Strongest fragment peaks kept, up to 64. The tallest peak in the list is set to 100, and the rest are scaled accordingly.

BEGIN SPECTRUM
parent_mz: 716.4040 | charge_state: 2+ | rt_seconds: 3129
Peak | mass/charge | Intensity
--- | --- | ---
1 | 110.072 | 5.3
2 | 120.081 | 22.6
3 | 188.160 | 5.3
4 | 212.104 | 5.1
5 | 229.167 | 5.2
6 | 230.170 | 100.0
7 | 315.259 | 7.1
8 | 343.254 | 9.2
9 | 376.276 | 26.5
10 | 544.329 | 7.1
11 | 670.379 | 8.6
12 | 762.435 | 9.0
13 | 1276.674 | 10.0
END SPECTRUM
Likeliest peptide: (+229.16)-LSNAFYMK(+229.16) [0.98]
Modifications: a TMT 6/10/11-plex tag on the N-terminus and a TMT 6/10/11-plex tag on K8
Elemental formula: C61[13C]8H108N12[15N]2O16S
Theoretical neutral mass: 1430.7998 Da
Matched intensity: 86%
Taxon: Danio rerio
Peak assignments: 120.081 -> imm F, 230.170 -> cleaved tag, 315.259 -> a1, 343.254 -> b1, 376.276 -> y1, 544.329 -> b3, 670.379 -> y3, 762.435 -> b5

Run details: Taxonomy: Danio rerio. The sample: material: testis; time: 21 days exposure. Peptides were generated by digestion with trypsin. Instrument used: Q Exactive.